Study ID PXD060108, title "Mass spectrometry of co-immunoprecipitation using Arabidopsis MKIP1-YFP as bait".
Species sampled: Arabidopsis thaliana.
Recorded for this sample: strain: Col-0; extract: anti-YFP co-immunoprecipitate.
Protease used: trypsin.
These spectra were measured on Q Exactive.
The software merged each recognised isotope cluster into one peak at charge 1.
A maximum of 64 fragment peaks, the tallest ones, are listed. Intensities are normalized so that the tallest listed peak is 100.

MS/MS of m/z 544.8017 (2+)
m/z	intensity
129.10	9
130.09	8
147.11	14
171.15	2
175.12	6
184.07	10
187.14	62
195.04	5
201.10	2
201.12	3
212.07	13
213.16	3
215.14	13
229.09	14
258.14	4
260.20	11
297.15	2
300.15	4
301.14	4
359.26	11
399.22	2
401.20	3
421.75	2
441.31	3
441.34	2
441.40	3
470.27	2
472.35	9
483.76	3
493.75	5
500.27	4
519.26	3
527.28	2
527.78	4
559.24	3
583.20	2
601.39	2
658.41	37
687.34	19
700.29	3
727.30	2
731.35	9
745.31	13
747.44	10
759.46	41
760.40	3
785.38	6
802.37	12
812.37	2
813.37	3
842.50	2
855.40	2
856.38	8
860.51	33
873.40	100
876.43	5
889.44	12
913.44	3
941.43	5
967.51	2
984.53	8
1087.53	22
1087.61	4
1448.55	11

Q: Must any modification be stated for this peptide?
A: No modifications to list.

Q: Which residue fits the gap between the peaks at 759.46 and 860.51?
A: The gap equals 101.05 and corresponds to threonine (T), which has a residue mass of 101.05.

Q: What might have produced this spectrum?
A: NNTTGEIVIK (0.99)

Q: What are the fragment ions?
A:
mz,ion
147.11,y1
260.20,y2
359.26,y3
472.35,y4
601.39,y5
658.41,y6
759.46,y7
860.51,y8
229.09,b2
129.10,y1-H2O
130.09,y1-NH3
842.50,y8-H2O
421.75,y8-H2O++
212.07,b2-NH3
201.10,a2
300.15,int(GEI)
399.22,int(GEIV)
401.20,int(TGEI)

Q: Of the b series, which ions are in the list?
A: b2.